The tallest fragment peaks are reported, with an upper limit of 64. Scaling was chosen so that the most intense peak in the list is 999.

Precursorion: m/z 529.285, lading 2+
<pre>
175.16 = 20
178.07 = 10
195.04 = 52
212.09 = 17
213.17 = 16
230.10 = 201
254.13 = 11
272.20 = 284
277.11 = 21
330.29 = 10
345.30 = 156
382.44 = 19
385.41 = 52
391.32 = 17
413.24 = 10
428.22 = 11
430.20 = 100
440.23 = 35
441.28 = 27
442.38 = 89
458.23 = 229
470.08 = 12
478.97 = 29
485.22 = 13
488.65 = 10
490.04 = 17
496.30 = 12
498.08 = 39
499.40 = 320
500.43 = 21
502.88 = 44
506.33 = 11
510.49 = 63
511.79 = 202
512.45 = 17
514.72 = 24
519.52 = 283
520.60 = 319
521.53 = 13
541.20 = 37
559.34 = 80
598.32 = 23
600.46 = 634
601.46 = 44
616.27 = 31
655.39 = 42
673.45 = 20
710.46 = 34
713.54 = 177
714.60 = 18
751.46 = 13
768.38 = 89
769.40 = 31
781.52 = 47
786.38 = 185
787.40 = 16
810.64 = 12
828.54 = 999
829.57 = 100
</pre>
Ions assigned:
175.16  y1 +R
272.20  y2 +P
385.41  y3 +L
442.38  y4 +G
499.40  y5 +G
600.46  y6 +T
713.54  y7 +I
828.54  y8 +D
478.97  y9^2+ +Q
230.10  b2 +TQ
345.30  b3 +D
458.23  b4 +I
559.34  b5 +T
616.27  b6 +G
786.38  b8 +GL
440.23  b4-H2O
598.32  b6-H2O
655.39  b7-H2O
768.38  b8-H2O
520.60  precursor-H2O^2+
500.43  y5 M+1
601.46  y6 M+1
714.60  y7 M+1
787.40  b8 M+1
829.57  y8 M+1
Match: TQDITGGLPR - firm, 99%
Molecular formula: C44H76N14O16
Monoisotopic mass: 1056.5564 Da
Share of listed intensity explained: 77%
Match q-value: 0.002
Order not shown by the fragments: none

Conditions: Cells harvested mid-exponential, washed, sonicated for soluble proteins; 15 µg separated by SDS-PAGE, lanes cut into ten slices, trypsin in-gel digestion; nanoACQUITY UPLC C18 reversed-phase coupled to LTQ-Orbitrap MS/MS. Recorded for this sample: organism: Lentimonas sp; material: cells; extract: soluble proteins, in-gel tryptic digest. The peptides come from proteins digested with trypsin. Fragment spectra were generated by CID and measured on LTQ Orbitrap. Fragment masses are of low resolution, good to about 0.5 m/z.